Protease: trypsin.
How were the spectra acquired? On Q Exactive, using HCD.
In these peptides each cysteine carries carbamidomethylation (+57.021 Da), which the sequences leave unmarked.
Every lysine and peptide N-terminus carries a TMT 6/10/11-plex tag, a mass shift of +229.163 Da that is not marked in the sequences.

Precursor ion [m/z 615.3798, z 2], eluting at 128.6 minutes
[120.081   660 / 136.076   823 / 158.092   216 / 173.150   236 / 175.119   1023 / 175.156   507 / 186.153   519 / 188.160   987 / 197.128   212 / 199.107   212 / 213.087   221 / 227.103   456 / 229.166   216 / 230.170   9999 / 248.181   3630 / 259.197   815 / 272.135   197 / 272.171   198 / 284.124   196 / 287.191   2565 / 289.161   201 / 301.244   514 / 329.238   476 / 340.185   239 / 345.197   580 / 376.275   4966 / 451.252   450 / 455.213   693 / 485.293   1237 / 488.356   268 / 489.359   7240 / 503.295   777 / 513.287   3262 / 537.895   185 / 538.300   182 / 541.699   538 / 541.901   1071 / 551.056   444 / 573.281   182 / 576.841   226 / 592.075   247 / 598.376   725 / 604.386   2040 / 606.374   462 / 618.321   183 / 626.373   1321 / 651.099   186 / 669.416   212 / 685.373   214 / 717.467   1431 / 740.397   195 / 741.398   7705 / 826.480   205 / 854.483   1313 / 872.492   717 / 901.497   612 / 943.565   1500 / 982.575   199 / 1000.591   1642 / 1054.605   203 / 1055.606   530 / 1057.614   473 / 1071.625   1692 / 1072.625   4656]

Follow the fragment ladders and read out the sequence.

A precursor at m/z 615.3798 with charge 2+ means a neutral mass of 1228.745 Da.

y series read C-terminus first; origin at water plus a proton (19.018):
y1 376.275: +357.257 = K(+229.16)
y2 489.359: +113.084 = L/I
y3 604.386: +115.027 = D
y4 717.467: +113.081 = L/I
y6 943.565: +226.098 = a gap consistent with E + P
What is left from the last y ion to MH+: 286.19 = G with the terminal +229.16

For the b series, read from the N-terminus and start from a proton (1.007):
b1 287.191: +286.184 = G with the terminal +229.16
b3 513.287: +226.096 = a gap consistent with E + P
b4 626.373: +113.086 = L/I
b5 741.398: +115.025 = D
b6 854.483: +113.085 = L/I
Subtract the last b ion from the whole peptide (MH+, less water): 357.26 = K(+229.16)

What the steps support is G(226.096 Da)LDLK; they leave the rest open. Leu and Ile weigh the same, so both are written L.

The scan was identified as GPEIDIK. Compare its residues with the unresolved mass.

The gap of 226.096 is PE, calculated 226.095.
The peptide's calculated mass is 1228.743 Da.

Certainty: 90%
Ion assignments:
199.107  internal PE-CO
227.103  internal PE
230.170  whole tag
259.197  a1
287.191  b1
340.185  internal PEI
376.275  y1
455.213  internal PEID
485.293  a3
489.359  y2
513.287  b3
598.376  a4
604.386  y3
606.374  parent-H2O^2
626.373  b4
717.467  y4
741.398  b5
854.483  b6
943.565  y6